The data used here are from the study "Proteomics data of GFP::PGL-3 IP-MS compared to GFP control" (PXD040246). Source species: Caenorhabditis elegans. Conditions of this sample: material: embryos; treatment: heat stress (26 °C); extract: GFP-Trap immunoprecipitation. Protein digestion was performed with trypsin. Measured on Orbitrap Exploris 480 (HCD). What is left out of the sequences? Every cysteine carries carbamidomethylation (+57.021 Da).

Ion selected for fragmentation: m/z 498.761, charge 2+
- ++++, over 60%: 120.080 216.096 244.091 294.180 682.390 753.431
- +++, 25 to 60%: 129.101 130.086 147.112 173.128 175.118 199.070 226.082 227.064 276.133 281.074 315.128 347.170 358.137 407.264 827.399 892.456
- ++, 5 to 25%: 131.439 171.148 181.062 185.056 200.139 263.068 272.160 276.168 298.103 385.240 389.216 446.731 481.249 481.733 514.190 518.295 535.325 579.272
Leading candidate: NEAFQIFK - 99%
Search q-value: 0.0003
Neutral mass: 995.507 Da
Ion assignments:
m/z 147.112: y1 +K
m/z 294.180: y2 +F
m/z 407.264: y3 +I
m/z 535.325: y4 +Q
m/z 682.390: y5 +F
m/z 753.431: y6 +A
m/z 244.091: b2 +NE
m/z 315.128: b3 +A
m/z 129.101: y1-18
m/z 130.086: y1-17
m/z 276.168: y2-18
m/z 518.295: y4-17
m/z 226.082: b2-18
m/z 227.064: b2-17
m/z 298.103: b3-17
m/z 216.096: a2
m/z 276.133: int(FQ)
m/z 347.170: int(AFQ)
m/z 389.216: int(FQI)
m/z 120.080: imm. F